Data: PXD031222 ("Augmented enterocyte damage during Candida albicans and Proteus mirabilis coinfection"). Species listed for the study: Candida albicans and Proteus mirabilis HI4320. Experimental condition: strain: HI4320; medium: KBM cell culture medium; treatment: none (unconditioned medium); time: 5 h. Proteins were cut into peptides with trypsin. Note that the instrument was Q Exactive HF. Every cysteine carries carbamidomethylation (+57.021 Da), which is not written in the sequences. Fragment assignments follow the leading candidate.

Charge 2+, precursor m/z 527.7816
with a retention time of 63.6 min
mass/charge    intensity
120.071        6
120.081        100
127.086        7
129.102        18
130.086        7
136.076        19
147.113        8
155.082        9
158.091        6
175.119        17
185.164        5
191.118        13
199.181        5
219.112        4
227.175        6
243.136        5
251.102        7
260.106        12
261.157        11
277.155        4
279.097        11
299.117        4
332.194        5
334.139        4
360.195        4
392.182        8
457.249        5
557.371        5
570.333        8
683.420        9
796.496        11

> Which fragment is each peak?
y1 (147.113) | y2 (261.157) | y3 (332.194) | b2 (219.112) | b3 (334.139) | y1-H2O (129.102) | y1-NH3 (130.086) | a2 (191.118) | LI-CO internal (199.181) | LI internal (227.175) | DY-CO internal (251.102) | YL internal (277.155) | DY internal (279.097) | DYL internal (392.182) | imm F (120.081) | imm Y (136.076)

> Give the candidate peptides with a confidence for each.
FADYLIANK
Confidence: high, 98%
Competing matches: none close

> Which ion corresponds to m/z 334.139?
Ion b3 is the peak at m/z 334.139: the first 3 residues (FAD), charge 1+.